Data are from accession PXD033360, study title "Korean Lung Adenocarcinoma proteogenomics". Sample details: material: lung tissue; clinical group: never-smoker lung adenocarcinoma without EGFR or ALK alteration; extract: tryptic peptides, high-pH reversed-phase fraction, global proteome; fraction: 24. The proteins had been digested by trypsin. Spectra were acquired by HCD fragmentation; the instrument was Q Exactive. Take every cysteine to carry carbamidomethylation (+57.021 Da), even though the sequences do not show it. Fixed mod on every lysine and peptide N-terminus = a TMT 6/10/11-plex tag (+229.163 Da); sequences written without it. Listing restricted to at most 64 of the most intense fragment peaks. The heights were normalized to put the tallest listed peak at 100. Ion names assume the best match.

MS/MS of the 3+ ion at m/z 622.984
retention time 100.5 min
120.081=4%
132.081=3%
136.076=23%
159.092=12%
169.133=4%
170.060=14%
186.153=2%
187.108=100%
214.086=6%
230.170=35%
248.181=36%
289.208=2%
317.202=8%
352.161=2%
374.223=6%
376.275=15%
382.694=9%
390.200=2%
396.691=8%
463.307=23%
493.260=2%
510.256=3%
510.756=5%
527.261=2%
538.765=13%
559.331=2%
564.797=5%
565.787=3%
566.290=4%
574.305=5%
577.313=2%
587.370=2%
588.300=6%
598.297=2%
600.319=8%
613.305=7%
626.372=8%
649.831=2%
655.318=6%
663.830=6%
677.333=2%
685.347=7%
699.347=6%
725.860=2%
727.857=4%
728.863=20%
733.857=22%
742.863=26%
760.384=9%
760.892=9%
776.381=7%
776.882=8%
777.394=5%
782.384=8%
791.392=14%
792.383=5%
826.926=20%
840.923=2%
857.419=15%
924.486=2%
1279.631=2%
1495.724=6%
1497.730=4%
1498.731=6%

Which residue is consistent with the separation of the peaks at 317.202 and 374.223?
Observed difference: 57.021. Matching residue: glycine (G). Residue mass: 57.021.

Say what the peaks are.
187.108 = y2 +PA; 317.202 = b1 +S; 374.223 = b2 +G; 600.319 = b4 +PE; 857.419 = b6 +EQ; 613.305 = b9²⁺ +PRD; 663.830 = b10²⁺ +T; 699.347 = b11²⁺ +A; 742.863 = b12²⁺ +S; 791.392 = b13²⁺ +P; 840.923 = b14²⁺ +V; 655.318 = b10-NH3²⁺; 733.857 = b12-H2O²⁺; 782.384 = b13-H2O²⁺; 289.208 = a1; 230.170 = intact tag

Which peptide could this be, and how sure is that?
1. SGPEEQPRDTASPVPA - 0.99

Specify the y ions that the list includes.
y2.

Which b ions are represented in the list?
b1, b2, b4, b6, b9, b10, b11, b12, b13 and b14.

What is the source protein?
Distal membrane-arm assembly complex protein 2 (DMAC2, Q9NW81), residues 242 to 257.